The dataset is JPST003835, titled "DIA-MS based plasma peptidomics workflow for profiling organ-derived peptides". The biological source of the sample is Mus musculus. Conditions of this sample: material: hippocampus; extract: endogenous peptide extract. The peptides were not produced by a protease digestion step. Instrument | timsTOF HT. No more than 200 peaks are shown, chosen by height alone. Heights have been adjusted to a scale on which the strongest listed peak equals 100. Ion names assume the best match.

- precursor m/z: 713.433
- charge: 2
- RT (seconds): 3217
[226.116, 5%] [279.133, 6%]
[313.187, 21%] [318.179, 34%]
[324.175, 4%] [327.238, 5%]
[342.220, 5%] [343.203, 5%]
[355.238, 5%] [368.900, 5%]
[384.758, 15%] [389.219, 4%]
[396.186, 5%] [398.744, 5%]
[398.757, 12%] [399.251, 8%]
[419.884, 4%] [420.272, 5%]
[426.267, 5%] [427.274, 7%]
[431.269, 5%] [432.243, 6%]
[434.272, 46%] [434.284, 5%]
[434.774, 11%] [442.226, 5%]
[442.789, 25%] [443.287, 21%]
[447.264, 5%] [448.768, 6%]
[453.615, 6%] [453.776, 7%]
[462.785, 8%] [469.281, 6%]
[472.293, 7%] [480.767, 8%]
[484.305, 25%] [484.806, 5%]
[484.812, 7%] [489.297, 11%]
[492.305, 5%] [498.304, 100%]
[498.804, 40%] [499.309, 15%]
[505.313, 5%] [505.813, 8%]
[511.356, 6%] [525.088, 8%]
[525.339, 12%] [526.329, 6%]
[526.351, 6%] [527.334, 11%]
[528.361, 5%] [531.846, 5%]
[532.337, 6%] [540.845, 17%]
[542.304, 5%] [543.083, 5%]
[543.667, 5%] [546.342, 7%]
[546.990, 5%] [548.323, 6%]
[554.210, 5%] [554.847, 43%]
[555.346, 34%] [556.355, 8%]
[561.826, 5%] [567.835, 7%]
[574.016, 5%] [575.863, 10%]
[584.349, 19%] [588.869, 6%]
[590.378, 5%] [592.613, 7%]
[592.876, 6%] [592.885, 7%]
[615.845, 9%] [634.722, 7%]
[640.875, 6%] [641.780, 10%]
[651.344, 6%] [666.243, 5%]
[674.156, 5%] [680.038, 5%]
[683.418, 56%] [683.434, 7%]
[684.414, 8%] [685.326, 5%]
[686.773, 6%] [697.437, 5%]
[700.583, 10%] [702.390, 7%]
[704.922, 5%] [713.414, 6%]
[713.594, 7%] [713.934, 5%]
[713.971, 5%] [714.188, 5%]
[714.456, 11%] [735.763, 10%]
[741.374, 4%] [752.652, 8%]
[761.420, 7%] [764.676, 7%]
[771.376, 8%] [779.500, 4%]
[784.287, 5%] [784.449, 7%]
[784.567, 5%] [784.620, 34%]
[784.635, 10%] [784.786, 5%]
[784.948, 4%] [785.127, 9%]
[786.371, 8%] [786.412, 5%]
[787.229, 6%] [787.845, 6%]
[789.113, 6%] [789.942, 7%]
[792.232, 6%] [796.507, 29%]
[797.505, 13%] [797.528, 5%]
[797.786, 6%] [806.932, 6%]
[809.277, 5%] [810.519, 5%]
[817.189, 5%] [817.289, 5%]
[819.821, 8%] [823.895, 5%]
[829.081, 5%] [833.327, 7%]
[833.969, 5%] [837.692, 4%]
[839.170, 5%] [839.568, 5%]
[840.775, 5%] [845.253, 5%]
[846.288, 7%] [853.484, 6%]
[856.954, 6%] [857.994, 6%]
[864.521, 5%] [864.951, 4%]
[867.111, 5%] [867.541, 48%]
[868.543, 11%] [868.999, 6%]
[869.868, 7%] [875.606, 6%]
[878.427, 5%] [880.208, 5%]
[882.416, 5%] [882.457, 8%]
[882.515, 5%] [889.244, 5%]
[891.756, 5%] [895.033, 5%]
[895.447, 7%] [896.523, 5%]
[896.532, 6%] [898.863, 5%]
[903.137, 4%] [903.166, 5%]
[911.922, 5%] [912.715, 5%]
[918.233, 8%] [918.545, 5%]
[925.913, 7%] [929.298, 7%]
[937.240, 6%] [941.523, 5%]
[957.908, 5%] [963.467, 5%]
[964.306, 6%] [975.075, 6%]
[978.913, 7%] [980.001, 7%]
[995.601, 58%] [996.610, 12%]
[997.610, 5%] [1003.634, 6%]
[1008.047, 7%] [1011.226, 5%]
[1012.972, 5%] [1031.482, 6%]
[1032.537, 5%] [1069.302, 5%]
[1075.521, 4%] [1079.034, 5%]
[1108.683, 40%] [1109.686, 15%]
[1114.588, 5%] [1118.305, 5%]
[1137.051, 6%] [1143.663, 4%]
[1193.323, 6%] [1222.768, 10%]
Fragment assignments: y2 at 318.179, y3 at 431.269, b3 at 343.203, b5 at 527.334, b6 at 584.349, b7 at 683.418, b7 2+ at 342.220, b8 at 796.507, b8 2+ at 398.757, b9 at 867.541, b9 2+ at 434.272, b10 at 995.601, b10 2+ at 498.304, b11 at 1108.683, b11 2+ at 554.847, y4-NH3 at 542.304, y8-NH3 at 882.515, b10-H2O 2+ at 489.297, b11-NH3 2+ at 546.342, a6 at 556.355, precursor-NH3 2+ at 704.922, internal-LAQ at 313.187, b9 2+ M+1 at 434.774, b10 2+ M+1 at 498.804, b10 2+ M+2 at 499.309, b11 2+ M+1 at 555.346, b8 M+1 at 797.505, b9 M+1 at 868.543, b10 M+1 at 996.610, b10 M+2 at 997.610, b11 M+1 at 1109.686
Best hit: VSRALGVLAQLIW, 99%
Matched intensity: 40%
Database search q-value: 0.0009
From protein: Citrate synthase, mitochondrial (Cs, Q9CZU6)
Position in protein: 426-438
Species: Mus musculus